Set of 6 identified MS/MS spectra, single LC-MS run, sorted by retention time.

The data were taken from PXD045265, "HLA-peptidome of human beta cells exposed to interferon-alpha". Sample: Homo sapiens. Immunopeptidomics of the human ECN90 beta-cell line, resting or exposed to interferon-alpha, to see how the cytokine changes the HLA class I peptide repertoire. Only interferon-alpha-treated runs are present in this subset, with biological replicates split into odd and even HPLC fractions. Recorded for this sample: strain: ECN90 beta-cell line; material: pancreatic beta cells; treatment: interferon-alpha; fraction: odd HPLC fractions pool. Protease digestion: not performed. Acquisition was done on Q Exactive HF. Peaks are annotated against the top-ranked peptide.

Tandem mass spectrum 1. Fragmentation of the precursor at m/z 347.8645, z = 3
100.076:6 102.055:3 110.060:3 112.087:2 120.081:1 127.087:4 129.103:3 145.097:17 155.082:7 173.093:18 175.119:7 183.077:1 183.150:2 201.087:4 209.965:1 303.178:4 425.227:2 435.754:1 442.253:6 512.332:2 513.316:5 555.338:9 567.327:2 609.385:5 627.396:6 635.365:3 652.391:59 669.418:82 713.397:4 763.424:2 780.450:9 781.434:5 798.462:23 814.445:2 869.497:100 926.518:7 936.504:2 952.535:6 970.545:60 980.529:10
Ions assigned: b(8) (869.497) | y(6) (669.418) | y(9) (970.545) | y(6)-17 (652.391) | b(7) (798.462) | y(2) (173.093) | b(7)-18 (780.450) | b(9) (926.518) | y(2)-18 (155.082) | y(9)-18 (952.535) | b(7)-17 (781.434) | y(5) (513.316) | b(2) (201.087) | E immonium (102.055) | R-17 immonium (112.087) | b(2)-18 (183.077)
First choice: AETARRLAGP (very high)

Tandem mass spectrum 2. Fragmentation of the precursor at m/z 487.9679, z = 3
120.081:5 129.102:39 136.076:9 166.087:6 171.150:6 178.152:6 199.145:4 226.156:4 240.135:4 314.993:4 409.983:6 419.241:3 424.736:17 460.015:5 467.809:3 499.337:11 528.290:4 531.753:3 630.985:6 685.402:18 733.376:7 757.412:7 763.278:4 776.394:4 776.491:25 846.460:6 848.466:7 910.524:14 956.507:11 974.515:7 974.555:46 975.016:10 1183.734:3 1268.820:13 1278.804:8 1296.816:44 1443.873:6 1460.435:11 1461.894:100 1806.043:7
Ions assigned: precursor (1461.894) | b(11) (1296.816) | a(11) (1268.820) | b(11)-18 (1278.804) | y(1) (166.087) | F immonium (120.081) | b(4) (528.290) | b(10) (1183.734) | y(8)^2+ (467.809)
First choice: KRNELKKKASLF (high)

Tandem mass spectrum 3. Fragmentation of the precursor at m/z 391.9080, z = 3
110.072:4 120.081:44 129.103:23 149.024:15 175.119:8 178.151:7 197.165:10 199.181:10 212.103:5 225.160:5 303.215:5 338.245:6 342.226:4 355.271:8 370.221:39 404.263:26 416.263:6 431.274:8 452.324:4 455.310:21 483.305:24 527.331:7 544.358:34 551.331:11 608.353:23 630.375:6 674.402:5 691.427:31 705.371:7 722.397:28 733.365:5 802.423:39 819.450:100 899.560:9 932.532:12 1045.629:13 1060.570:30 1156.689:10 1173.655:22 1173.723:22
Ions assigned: y(7) (819.450) | F immonium (120.081) | y(7)-17 (802.423) | y(6) (722.397) | y(3) (404.263) | y(5) (608.353) | y(8) (932.532) | y(4) (551.331) | y(1) (175.119) | b(3) (355.271) | y(6)-17 (705.371) | b(3)-17 (338.245) | int PN (212.103) | b(2)-17 (225.160) | y(2) (303.215) | b(4) (452.324)
First choice: KLLPNGFTKR (very high)

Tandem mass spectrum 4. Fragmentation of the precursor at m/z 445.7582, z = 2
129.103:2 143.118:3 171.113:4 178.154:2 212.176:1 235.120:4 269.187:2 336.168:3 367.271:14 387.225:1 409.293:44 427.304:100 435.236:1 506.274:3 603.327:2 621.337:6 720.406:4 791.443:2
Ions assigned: y(6) (621.337) | y(7) (720.406) | b(2) (171.113) | a(2) (143.118) | y(5)-18 (506.274) | y(6)-18 (603.327) | y(8) (791.443) | y(4) (387.225)
First choice: VAVPHTPGL (high)

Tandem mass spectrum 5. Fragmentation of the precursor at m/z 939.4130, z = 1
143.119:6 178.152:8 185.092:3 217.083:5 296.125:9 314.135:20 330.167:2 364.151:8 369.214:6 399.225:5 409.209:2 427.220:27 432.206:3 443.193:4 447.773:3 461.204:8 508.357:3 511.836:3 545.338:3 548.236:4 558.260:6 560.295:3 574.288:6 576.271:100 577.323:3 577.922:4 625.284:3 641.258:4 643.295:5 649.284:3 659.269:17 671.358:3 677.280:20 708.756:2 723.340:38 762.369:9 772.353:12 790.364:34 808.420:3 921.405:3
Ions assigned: y(5) (576.271) | y(6) (723.340) | b(7) (790.364) | int PSEL (427.220) | int PSE (314.135) | b(6) (677.280) | b(6)-18 (659.269) | b(7)-18 (772.353) | int PSE-18 (296.125) | a(7) (762.369) | b(4) (461.204) | b(3) (364.151) | y(5)-18 (558.260) | b(2) (217.083) | b(4)-18 (443.193) | b(5) (548.236) | a(6) (649.284) | precursor-18 (921.405) | int PS (185.092) | int SEL (330.167)
First choice: SEFPSELM (very high)

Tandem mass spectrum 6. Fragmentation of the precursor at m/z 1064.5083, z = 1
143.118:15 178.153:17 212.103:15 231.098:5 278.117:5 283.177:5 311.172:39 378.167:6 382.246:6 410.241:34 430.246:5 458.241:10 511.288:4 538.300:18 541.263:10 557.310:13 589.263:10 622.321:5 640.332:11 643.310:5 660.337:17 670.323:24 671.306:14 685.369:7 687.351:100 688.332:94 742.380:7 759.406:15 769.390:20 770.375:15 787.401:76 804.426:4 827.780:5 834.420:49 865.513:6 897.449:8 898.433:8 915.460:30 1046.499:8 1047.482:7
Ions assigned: y(6) (687.351) | b(6) (688.332) | b(7) (787.401) | y(7) (834.420) | int PNV (311.172) | int PNVV (410.241) | b(8) (915.460) | b(6)-18 (670.323) | b(7)-18 (769.390) | int PNVVQ (538.300) | a(6) (660.337) | int PN (212.103) | b(7)-17 (770.375) | a(7) (759.406) | b(6)-17 (671.306) | y(4)-18 (458.241) | b(5) (589.263) | b(8)-18 (897.449) | precursor-18 (1046.499) | b(8)-17 (898.433) | precursor-17 (1047.482) | b(3) (378.167) | b(2) (231.098) | y(2) (278.117)
First choice: TEFPNVVQM (very high)